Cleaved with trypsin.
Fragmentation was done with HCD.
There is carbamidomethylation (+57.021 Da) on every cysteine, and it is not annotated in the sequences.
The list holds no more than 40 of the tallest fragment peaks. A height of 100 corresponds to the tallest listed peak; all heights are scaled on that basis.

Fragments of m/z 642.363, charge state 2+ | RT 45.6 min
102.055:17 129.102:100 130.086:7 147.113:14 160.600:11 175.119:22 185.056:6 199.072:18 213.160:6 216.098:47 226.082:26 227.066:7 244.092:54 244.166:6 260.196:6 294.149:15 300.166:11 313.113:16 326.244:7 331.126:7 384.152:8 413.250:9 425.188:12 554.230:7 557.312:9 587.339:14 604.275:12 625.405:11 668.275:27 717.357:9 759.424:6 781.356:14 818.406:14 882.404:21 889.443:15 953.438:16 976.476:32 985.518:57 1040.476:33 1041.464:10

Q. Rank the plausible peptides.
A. GIKPEATPTEIK [0.99]

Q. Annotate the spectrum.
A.
y1-H2O 129.102
y9 985.518
imm E 102.055
y5 587.339
y1 147.113
y10^2 557.312
y1-NH3 130.086
y2 260.196
y7 759.424